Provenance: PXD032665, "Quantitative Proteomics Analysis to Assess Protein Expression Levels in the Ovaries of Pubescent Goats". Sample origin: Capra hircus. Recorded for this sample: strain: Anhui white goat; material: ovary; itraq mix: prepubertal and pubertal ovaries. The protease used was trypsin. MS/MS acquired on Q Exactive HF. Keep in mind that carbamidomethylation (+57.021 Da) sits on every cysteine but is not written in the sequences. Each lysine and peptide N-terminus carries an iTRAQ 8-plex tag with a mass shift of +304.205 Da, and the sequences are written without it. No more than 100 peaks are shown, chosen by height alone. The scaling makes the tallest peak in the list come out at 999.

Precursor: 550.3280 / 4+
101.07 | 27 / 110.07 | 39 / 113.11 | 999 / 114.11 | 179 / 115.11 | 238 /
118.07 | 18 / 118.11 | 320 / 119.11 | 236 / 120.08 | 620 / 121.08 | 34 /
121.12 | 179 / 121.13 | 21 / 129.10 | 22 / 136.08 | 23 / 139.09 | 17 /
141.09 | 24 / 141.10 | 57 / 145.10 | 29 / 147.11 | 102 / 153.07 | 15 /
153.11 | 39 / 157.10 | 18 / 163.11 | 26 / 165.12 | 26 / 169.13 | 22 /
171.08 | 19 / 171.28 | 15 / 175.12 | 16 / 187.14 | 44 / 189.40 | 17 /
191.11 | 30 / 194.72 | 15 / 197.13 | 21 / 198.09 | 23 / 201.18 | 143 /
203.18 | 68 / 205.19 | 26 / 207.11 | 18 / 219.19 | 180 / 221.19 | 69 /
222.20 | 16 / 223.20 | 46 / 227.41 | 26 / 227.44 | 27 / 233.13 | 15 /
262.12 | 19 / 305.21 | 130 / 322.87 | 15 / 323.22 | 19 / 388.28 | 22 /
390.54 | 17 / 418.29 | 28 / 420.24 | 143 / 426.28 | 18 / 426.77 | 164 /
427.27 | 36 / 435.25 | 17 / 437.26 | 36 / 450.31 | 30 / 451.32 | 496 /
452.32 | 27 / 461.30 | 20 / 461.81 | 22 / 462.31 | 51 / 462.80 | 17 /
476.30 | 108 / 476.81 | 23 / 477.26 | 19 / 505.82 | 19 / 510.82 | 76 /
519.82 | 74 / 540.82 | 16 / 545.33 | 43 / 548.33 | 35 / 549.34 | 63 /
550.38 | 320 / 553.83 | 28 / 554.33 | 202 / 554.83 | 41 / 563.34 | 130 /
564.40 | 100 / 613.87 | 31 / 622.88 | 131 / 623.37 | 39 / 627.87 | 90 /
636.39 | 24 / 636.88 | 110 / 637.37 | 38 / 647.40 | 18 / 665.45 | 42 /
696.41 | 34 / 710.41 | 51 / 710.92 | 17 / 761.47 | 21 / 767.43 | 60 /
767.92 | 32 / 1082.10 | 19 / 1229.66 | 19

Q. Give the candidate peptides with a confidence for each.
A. DKVSSFFNTLK
How sure: 99%

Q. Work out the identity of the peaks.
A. 113.11 tag reporter; 451.32 y1; 118.11 tag reporter; 115.11 tag reporter; 119.11 tag reporter; 554.33 b5-H2O^2; 121.12 tag reporter; 114.11 tag reporter; 426.77 b2^2; 420.24 b1; 563.34 b5^2; 305.21 intact tag; 636.88 b6^2; 476.30 b3^2; 564.40 y2; 627.87 b6-H2O^2; 510.82 b4-H2O^2; 519.82 b4^2; 767.43 b8^2; 710.41 b7^2; 665.45 y3; 554.83 b5-H2O^2+i; 427.27 b2^2+i; 767.92 b8^2+i; 452.32 y1+i; 1229.66 y8-H2O; 262.12 int. FN

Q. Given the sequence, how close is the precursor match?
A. Theory gives m/z 550.3291; the error is then -2.1 ppm.

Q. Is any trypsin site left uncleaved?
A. Yes; the enzyme missed 1, after K2.